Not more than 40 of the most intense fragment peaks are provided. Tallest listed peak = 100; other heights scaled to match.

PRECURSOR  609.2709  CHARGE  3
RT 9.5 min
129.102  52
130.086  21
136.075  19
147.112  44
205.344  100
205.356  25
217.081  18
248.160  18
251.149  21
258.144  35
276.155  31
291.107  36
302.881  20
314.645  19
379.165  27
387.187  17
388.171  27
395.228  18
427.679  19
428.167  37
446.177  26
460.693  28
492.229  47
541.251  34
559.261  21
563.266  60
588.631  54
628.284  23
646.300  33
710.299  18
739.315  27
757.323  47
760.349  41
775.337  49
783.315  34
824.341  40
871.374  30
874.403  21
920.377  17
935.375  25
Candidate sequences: {"(ac)-EHHLSEVQNM(ox)ASEEK": "85%", "another sequence or form": "15%"}
Modifications: acetylation on the N-terminus and oxidation on M10
Chemical formula: C74H116N22O30S
Monoisotopic mass: 1824.7948 Da
Intensity explained: 68%
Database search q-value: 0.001
From protein: Isocitrate dehydrogenase [NAD] subunit, mitochondrial (Idh3b, Q91VA7)
Position in protein: 81-95
Measured neutral mass: 1824.791 Da
Explained peaks: 563.266 = y(5); 129.102 = y(1)-H2O; 775.337 = b(6); 757.323 = b(6)-H2O; 492.229 = y(4); 147.112 = y(1); 760.349 = y(7)-CH4SO; 824.341 = y(7); 428.167 = b(3)-H2O; 291.107 = b(2)-H2O; 258.144 = y(2)-H2O; 541.251 = b(4)-H2O; 646.300 = y(6)-CH4SO; 276.155 = y(2); 379.165 = b(6)-H2O^2; 388.171 = b(6)^2; 446.177 = b(3); 935.375 = y(8)-NH3; 628.284 = b(5)-H2O; 874.403 = b(7); 130.086 = y(1)-NH3; 251.149 = HL internal; 559.261 = b(4); 314.645 = b(5)-H2O^2; 217.081 = SE internal; 710.299 = y(6); 387.187 = y(3)-H2O

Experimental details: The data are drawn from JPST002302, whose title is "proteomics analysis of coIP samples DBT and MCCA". The sample was obtained from Mus musculus. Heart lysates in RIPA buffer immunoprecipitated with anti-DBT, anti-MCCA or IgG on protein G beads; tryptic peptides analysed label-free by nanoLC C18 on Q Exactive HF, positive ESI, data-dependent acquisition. The sample was digested using trypsin. Fragmentation = HCD.